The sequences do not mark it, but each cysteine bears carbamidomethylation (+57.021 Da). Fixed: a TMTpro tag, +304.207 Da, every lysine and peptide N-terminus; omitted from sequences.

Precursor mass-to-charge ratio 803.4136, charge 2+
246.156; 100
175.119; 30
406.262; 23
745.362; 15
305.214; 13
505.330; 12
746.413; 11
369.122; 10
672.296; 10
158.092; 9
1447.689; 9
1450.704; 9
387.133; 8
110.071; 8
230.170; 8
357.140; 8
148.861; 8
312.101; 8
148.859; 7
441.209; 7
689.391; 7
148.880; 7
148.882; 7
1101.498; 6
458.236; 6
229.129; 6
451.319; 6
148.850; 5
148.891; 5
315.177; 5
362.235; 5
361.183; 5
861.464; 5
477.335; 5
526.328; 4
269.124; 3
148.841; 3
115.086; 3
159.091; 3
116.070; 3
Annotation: {"175.119": "y1 +R", "246.156": "y2 +A", "361.183": "y3 +N(+0.98)", "458.236": "y4 +P", "745.362": "y6 +WT", "1101.498": "y10", "406.262": "b1 +T", "505.330": "b2 +V", "861.464": "b6", "158.092": "y1-NH3", "229.129": "y2-NH3", "441.209": "y4-NH3", "477.335": "a2", "357.140": "internal PGSD", "159.091": "W immonium", "305.214": "whole tag"}
Match: TVPGSDWTPN(+0.98)AR (0.99)
Mods: deamidation on N10 | Molecular formula: C64[13C]7H109N17[15N]2O23 | Intensity explained: 61% | Cleavages seen: 7 of 11 | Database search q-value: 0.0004 | Protein match: Methionine--tRNA ligase, cytoplasmic (Mars1, Q68FL6) | Protein positions: 470-481 | Species: Mus musculus | Observed mass: 1604.813 Da | Residues the ladder does not order: P3-D6, W7-T8

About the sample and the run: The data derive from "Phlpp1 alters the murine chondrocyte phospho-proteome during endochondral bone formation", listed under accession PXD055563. Sample origin: Mus musculus. The peptides come from proteins digested with trypsin. The peptides were measured on Orbitrap Fusion Lumos.